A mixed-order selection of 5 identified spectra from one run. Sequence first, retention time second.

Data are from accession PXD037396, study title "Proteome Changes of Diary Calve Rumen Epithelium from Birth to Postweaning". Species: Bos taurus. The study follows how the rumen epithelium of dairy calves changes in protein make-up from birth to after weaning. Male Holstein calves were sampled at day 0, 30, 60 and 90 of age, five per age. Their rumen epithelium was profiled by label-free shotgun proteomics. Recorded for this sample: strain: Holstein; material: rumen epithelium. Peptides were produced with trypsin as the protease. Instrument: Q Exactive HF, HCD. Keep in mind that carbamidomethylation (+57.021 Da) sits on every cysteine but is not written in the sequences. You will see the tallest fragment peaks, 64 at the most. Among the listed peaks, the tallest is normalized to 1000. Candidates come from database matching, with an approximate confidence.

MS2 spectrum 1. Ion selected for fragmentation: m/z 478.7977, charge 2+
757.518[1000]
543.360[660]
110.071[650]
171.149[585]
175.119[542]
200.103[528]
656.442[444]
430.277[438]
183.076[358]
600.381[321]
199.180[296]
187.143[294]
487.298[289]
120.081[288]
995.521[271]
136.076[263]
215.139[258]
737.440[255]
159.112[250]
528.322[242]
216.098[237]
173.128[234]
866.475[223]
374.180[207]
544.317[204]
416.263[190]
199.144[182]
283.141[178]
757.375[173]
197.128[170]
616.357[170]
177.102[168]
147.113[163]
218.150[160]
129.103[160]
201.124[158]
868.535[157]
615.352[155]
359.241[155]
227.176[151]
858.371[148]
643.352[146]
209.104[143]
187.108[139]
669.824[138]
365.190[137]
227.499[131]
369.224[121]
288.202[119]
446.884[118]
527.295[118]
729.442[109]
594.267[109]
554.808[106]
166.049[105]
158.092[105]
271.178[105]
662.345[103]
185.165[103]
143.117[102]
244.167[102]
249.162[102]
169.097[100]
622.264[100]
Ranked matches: {"AQTLLAAIR": "very high"}
Peaks accounted for:
757.518[1000] [unknown]
543.360[660] [y5]
110.071[650] [unknown]
171.149[585] [unknown]
175.119[542] [y1]
200.103[528] [b2]
656.442[444] [y6]
430.277[438] [y4]
183.076[358] [b2-NH3]
600.381[321] [unknown]
199.180[296] [unknown]
187.143[294] [unknown]
487.298[289] [unknown]
120.081[288] [unknown]
995.521[271] [unknown]
136.076[263] [unknown]
215.139[258] [unknown]
737.440[255] [unknown]
159.112[250] [unknown]
528.322[242] [unknown]
216.098[237] [unknown]
173.128[234] [unknown]
866.475[223] [unknown]
374.180[207] [unknown]
544.317[204] [unknown]
416.263[190] [unknown]
199.144[182] [unknown]
283.141[178] [b3-H2O]
757.375[173] [unknown]
197.128[170] [unknown]
616.357[170] [unknown]
177.102[168] [unknown]
147.113[163] [unknown]
218.150[160] [unknown]
129.103[160] [unknown]
201.124[158] [unknown]
868.535[157] [unknown]
615.352[155] [unknown]
359.241[155] [y3]
227.176[151] [unknown]
858.371[148] [unknown]
643.352[146] [unknown]
209.104[143] [unknown]
187.108[139] [unknown]
669.824[138] [unknown]
365.190[137] [unknown]
227.499[131] [unknown]
369.224[121] [unknown]
288.202[119] [y2]
446.884[118] [unknown]
527.295[118] [unknown]
729.442[109] [unknown]
594.267[109] [unknown]
554.808[106] [unknown]
166.049[105] [unknown]
158.092[105] [y1-NH3]
271.178[105] [y2-NH3]
662.345[103] [unknown]
185.165[103] [unknown]
143.117[102] [unknown]
244.167[102] [unknown]
249.162[102] [unknown]
169.097[100] [unknown]
622.264[100] [unknown]
RT: 36.4 min

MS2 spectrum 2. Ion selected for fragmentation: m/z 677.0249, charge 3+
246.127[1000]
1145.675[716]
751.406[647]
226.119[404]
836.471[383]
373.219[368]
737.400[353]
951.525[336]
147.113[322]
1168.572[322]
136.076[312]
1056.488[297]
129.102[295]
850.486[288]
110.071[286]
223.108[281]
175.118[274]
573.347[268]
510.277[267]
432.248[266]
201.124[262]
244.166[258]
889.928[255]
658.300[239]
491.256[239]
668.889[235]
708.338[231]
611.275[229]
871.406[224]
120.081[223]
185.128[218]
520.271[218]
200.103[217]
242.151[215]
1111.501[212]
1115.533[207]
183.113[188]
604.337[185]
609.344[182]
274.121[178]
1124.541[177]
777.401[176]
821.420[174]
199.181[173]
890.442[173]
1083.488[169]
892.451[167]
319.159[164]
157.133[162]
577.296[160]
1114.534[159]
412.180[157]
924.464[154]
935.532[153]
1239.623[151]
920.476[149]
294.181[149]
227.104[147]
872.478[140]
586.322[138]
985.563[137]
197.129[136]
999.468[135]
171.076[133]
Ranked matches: {"CLPQADQAPLVVQVHPTR": "very high"}
Peaks accounted for:
246.127[1000] [a2]
1145.675[716] [y10]
751.406[647] [unknown]
226.119[404] [unknown]
836.471[383] [y7]
373.219[368] [y3]
737.400[353] [y6]
951.525[336] [unknown]
147.113[322] [unknown]
1168.572[322] [unknown]
136.076[312] [unknown]
1056.488[297] [unknown]
129.102[295] [unknown]
850.486[288] [unknown]
110.071[286] [Imm-H]
223.108[281] [unknown]
175.118[274] [y1]
573.347[268] [y10^2+]
510.277[267] [y4]
432.248[266] [unknown]
201.124[262] [unknown]
244.166[258] [unknown]
889.928[255] [unknown]
658.300[239] [unknown]
491.256[239] [unknown]
668.889[235] [unknown]
708.338[231] [unknown]
611.275[229] [int(PQADQA)]
871.406[224] [unknown]
120.081[223] [unknown]
185.128[218] [unknown]
520.271[218] [unknown]
200.103[217] [unknown]
242.151[215] [unknown]
1111.501[212] [unknown]
1115.533[207] [unknown]
183.113[188] [unknown]
604.337[185] [unknown]
609.344[182] [y5]
274.121[178] [b2]
1124.541[177] [unknown]
777.401[176] [unknown]
821.420[174] [unknown]
199.181[173] [unknown]
890.442[173] [unknown]
1083.488[169] [unknown]
892.451[167] [unknown]
319.159[164] [unknown]
157.133[162] [unknown]
577.296[160] [unknown]
1114.534[159] [unknown]
412.180[157] [int(PQAD)]
924.464[154] [unknown]
935.532[153] [y8]
1239.623[151] [unknown]
920.476[149] [unknown]
294.181[149] [unknown]
227.104[147] [unknown]
872.478[140] [unknown]
586.322[138] [unknown]
985.563[137] [unknown]
197.129[136] [unknown]
999.468[135] [unknown]
171.076[133] [unknown]
Likely co-fragmented peptide: LAGCTVFITGASR (2+, m/z 676.85): b2 185.128, b3 242.151, y5 491.256, y6 604.337, y7 751.406, y9 951.525, y11 1168.572
RT: 34.1 min

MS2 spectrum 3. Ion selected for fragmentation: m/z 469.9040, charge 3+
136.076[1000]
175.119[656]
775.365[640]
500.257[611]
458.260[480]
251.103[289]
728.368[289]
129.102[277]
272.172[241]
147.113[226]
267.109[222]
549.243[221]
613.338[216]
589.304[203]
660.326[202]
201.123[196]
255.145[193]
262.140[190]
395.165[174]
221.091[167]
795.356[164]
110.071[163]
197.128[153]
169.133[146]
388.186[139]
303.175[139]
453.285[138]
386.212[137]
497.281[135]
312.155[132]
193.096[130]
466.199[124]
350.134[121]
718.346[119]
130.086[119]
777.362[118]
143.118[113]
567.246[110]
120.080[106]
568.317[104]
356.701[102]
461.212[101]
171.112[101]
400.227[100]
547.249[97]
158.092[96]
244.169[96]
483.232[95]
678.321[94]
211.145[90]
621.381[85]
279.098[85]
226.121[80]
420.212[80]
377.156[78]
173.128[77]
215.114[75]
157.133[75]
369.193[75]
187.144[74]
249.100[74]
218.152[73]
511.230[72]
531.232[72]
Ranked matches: {"EHQATLDINNPR": "very high"}
Peaks accounted for:
136.076[1000] [unknown]
175.119[656] [y1]
775.365[640] [unknown]
500.257[611] [y4]
458.260[480] [unknown]
251.103[289] [unknown]
728.368[289] [y6]
129.102[277] [unknown]
272.172[241] [y2]
147.113[226] [unknown]
267.109[222] [b2]
549.243[221] [b5-H2O]
613.338[216] [y5]
589.304[203] [unknown]
660.326[202] [unknown]
201.123[196] [unknown]
255.145[193] [y2-NH3]
262.140[190] [unknown]
395.165[174] [b3]
221.091[167] [unknown]
795.356[164] [b7]
110.071[163] [Imm-H]
197.128[153] [unknown]
169.133[146] [unknown]
388.186[139] [unknown]
303.175[139] [unknown]
453.285[138] [unknown]
386.212[137] [y3]
497.281[135] [unknown]
312.155[132] [unknown]
193.096[130] [unknown]
466.199[124] [b4]
350.134[121] [unknown]
718.346[119] [unknown]
130.086[119] [unknown]
777.362[118] [b7-H2O]
143.118[113] [unknown]
567.246[110] [b5]
120.080[106] [unknown]
568.317[104] [unknown]
356.701[102] [unknown]
461.212[101] [unknown]
171.112[101] [unknown]
400.227[100] [unknown]
547.249[97] [unknown]
158.092[96] [y1-NH3]
244.169[96] [unknown]
483.232[95] [y4-NH3]
678.321[94] [unknown]
211.145[90] [unknown]
621.381[85] [unknown]
279.098[85] [unknown]
226.121[80] [unknown]
420.212[80] [unknown]
377.156[78] [b3-H2O]
173.128[77] [unknown]
215.114[75] [unknown]
157.133[75] [unknown]
369.193[75] [y3-NH3]
187.144[74] [unknown]
249.100[74] [b2-H2O]
218.152[73] [unknown]
511.230[72] [unknown]
531.232[72] [unknown]
RT: 15.3 min

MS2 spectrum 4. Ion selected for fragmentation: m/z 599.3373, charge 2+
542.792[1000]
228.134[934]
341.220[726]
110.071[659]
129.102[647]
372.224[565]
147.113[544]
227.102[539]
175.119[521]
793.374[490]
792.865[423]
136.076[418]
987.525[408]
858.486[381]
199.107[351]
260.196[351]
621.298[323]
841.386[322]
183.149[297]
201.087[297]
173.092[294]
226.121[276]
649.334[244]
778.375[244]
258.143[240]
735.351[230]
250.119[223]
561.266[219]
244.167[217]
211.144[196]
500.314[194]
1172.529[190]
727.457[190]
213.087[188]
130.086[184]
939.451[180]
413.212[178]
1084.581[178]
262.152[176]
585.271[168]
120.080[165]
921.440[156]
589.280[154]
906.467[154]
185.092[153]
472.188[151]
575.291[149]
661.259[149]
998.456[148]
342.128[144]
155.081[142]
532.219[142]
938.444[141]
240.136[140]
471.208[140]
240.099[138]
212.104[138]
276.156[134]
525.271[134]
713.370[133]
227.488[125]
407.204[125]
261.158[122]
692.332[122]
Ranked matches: {"LPEMNIKPQK": "very high"}
Peaks accounted for:
542.792[1000] [y9^2+]
228.134[934] [unknown]
341.220[726] [unknown]
110.071[659] [unknown]
129.102[647] [y1-H2O]
372.224[565] [y3]
147.113[544] [y1]
227.102[539] [unknown]
175.119[521] [unknown]
793.374[490] [unknown]
792.865[423] [unknown]
136.076[418] [unknown]
987.525[408] [y8]
858.486[381] [y7]
199.107[351] [unknown]
260.196[351] [unknown]
621.298[323] [unknown]
841.386[322] [unknown]
183.149[297] [a2]
201.087[297] [unknown]
173.092[294] [unknown]
226.121[276] [unknown]
649.334[244] [unknown]
778.375[244] [unknown]
258.143[240] [y2-NH3]
735.351[230] [unknown]
250.119[223] [unknown]
561.266[219] [unknown]
244.167[217] [unknown]
211.144[196] [b2]
500.314[194] [y4]
1172.529[190] [unknown]
727.457[190] [unknown]
213.087[188] [unknown]
130.086[184] [y1-NH3]
939.451[180] [unknown]
413.212[178] [unknown]
1084.581[178] [y9]
262.152[176] [unknown]
585.271[168] [b5]
120.080[165] [unknown]
921.440[156] [unknown]
589.280[154] [unknown]
906.467[154] [b8-NH3]
185.092[153] [unknown]
472.188[151] [int(PEMN)]
575.291[149] [unknown]
661.259[149] [unknown]
998.456[148] [unknown]
342.128[144] [unknown]
155.081[142] [unknown]
532.219[142] [unknown]
938.444[141] [unknown]
240.136[140] [unknown]
471.208[140] [unknown]
240.099[138] [unknown]
212.104[138] [unknown]
276.156[134] [unknown]
525.271[134] [unknown]
713.370[133] [unknown]
227.488[125] [unknown]
407.204[125] [unknown]
261.158[122] [unknown]
692.332[122] [unknown]
RT: 21.4 min

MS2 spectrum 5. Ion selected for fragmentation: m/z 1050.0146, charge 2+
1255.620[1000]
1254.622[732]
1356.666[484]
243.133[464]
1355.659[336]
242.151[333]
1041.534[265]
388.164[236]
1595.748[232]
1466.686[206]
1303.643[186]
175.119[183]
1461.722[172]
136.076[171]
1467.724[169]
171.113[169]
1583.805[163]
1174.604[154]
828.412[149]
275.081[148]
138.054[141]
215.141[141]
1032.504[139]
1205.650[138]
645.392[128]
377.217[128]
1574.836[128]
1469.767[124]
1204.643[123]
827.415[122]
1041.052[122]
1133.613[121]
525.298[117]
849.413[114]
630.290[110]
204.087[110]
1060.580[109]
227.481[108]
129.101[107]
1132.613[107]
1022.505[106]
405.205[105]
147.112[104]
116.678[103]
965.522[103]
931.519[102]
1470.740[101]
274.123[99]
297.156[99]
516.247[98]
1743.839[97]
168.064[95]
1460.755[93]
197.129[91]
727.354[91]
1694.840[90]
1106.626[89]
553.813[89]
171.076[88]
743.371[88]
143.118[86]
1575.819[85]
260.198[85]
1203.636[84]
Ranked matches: {"GLAYVEYENESQASQAVLK": "very high"}
Peaks accounted for:
1255.620[1000] [unknown]
1254.622[732] [unknown]
1356.666[484] [unknown]
243.133[464] [unknown]
1355.659[336] [unknown]
242.151[333] [b3]
1041.534[265] [unknown]
388.164[236] [unknown]
1595.748[232] [y14]
1466.686[206] [y13]
1303.643[186] [y12]
175.119[183] [unknown]
1461.722[172] [unknown]
136.076[171] [Imm-Y]
1467.724[169] [unknown]
171.113[169] [b2]
1583.805[163] [unknown]
1174.604[154] [y11]
828.412[149] [unknown]
275.081[148] [unknown]
138.054[141] [unknown]
215.141[141] [unknown]
1032.504[139] [unknown]
1205.650[138] [unknown]
645.392[128] [y6]
377.217[128] [unknown]
1574.836[128] [unknown]
1469.767[124] [unknown]
1204.643[123] [unknown]
827.415[122] [unknown]
1041.052[122] [unknown]
1133.613[121] [unknown]
525.298[117] [unknown]
849.413[114] [unknown]
630.290[110] [unknown]
204.087[110] [unknown]
1060.580[109] [unknown]
227.481[108] [unknown]
129.101[107] [y1-H2O]
1132.613[107] [unknown]
1022.505[106] [unknown]
405.205[105] [unknown]
147.112[104] [y1]
116.678[103] [unknown]
965.522[103] [unknown]
931.519[102] [y9]
1470.740[101] [unknown]
274.123[99] [unknown]
297.156[99] [unknown]
516.247[98] [unknown]
1743.839[97] [unknown]
168.064[95] [unknown]
1460.755[93] [unknown]
197.129[91] [unknown]
727.354[91] [unknown]
1694.840[90] [y15]
1106.626[89] [unknown]
553.813[89] [unknown]
171.076[88] [unknown]
743.371[88] [unknown]
143.118[86] [a2]
1575.819[85] [unknown]
260.198[85] [y2]
1203.636[84] [unknown]
Likely co-fragmented peptide: LEICNLTPDTLTSDSYKK (2+, m/z 1049.51): b2 243.133, b4 516.247, b5 630.290, b6 743.371, y7 828.412, y11 1254.622, y12 1355.659
RT: 40.8 min